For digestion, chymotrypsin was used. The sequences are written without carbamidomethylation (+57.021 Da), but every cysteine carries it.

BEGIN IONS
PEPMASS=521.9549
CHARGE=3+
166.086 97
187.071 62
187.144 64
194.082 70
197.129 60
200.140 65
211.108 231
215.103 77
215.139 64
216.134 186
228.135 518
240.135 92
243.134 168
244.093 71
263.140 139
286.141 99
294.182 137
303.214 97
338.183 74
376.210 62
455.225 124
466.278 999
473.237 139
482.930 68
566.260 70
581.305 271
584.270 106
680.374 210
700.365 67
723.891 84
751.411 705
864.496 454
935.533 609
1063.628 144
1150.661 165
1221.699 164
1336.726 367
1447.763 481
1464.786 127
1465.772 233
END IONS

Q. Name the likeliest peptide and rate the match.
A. VQDASKAIAVDKRY
ID confidence: 99%
Could also be: nothing close

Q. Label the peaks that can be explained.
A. {"y2": 338.183, "y3": 466.278, "y4": 581.305, "y5": 680.374, "y6": 751.411, "y6(2+)": 376.210, "y7": 864.496, "y8": 935.533, "y9": 1063.628, "y10": 1150.661, "y11": 1221.699, "y12": 1336.726, "y13": 1464.786, "b2": 228.135, "b7": 700.365, "y13-17": 1447.763, "y13-18(2+)": 723.891, "b2-17": 211.108, "a2": 200.140, "int DA": 187.071, "int VD": 215.103, "int SK": 216.134, "int QD": 244.093, "int AVD": 286.141}

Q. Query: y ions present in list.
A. y2, y3, y4, y5, y6, y7, y8, y9, y10, y11, y12 and y13.

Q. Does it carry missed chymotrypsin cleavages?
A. Missed cleavages: none.

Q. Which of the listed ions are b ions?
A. b2 and b7.